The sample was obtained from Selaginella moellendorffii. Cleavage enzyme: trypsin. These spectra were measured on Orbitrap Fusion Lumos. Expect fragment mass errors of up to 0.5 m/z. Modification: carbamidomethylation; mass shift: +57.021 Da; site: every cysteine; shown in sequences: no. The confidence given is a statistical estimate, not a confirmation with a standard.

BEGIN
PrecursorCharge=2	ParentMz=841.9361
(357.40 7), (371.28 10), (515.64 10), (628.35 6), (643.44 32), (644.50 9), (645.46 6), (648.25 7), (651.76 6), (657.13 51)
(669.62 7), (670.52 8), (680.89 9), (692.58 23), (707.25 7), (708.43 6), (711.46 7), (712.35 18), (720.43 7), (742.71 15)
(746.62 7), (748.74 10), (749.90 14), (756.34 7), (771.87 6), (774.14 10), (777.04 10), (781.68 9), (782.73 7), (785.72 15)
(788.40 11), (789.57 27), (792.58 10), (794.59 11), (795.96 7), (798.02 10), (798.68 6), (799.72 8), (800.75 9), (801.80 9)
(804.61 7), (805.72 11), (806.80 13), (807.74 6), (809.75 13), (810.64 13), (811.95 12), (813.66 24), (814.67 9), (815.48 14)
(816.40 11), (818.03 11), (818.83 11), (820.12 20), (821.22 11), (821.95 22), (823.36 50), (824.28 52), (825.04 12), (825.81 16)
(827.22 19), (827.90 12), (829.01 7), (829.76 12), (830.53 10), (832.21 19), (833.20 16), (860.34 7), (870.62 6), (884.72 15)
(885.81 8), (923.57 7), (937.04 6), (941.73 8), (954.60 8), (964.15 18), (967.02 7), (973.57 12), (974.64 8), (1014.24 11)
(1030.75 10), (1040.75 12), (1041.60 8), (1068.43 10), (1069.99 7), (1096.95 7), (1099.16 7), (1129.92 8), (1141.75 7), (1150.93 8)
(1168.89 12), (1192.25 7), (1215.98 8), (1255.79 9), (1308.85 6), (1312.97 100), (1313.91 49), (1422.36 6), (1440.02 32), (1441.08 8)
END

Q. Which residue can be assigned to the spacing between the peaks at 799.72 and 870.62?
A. Measured gap 70.90 versus residue mass 71.04: a match to alanine (A).

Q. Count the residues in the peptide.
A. Length: 17 residues.

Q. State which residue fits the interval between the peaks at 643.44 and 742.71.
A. The spacing comes out at 99.27. That corresponds to valine (V), residue mass 99.07.

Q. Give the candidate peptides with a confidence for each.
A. LADAPSDEAAVQSALPK
Confidence: 0.99
Competing matches: none

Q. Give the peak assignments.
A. 357.40: y3; 371.28: b4; 515.64: y5; 643.44: y6; 644.50: y6 iso1; 657.13: y13^2; 670.52: b7; 692.58: y14^2; 742.71: y7; 781.68: b8-H2O; 785.72: y16^2; 799.72: b8; 813.66: y8; 814.67: y8 iso1; 870.62: b9; 884.72: y9; 885.81: y9 iso1; 923.57: b10-H2O; 941.73: b10; 1040.75: b11; 1041.60: b11 iso1; 1150.93: b12-H2O; 1168.89: b12; 1215.98: y12; 1255.79: b13; 1308.85: b14-H2O; 1312.97: y13; 1313.91: y13 iso1; 1440.02: b15; 1441.08: b15 iso1